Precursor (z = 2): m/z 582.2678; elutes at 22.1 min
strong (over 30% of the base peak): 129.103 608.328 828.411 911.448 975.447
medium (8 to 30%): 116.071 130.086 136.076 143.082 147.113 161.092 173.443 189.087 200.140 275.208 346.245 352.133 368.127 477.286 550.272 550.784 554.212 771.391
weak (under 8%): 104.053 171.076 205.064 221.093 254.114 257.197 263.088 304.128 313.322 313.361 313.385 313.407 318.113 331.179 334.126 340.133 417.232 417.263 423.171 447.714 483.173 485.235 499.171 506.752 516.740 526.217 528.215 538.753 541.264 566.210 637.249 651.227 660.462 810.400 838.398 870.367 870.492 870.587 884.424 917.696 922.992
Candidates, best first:
  STM(ox)GYMMAKK, probability 99%
PTMs: oxidation on M3
Intensity explained: 79%
Bond coverage: 9 of 9
Labelled peaks: {"104.053": "imm(M)", "129.103": "y1-H2O", "130.086": "y1-NH3", "136.076": "imm(Y)", "147.113": "y1", "161.092": "a2", "171.076": "b2-H2O", "189.087": "b2", "200.140": "int(AK)", "205.064": "int(M(ox)G)", "221.093": "int(GY)", "257.197": "y2-H2O", "263.088": "int(MM)", "275.208": "y2", "318.113": "b3-H2O", "331.179": "int(MAK)", "334.126": "int(MMA)", "346.245": "y3", "352.133": "int(GYM)", "368.127": "int(M(ox)GY)", "477.286": "y4", "483.173": "int(GYMM)", "499.171": "int(M(ox)GYM)", "506.752": "y9-CH4SO^2", "538.753": "y9^2", "550.272": "prec-CH4SO^2", "608.328": "y5", "771.391": "y6", "828.411": "y7", "911.448": "y8-CH4SO", "975.447": "y8"}

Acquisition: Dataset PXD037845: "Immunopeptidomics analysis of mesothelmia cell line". Sampled organism(s): Homo sapiens. No protease was used to prepare these peptides. The measurements were made on Orbitrap Fusion.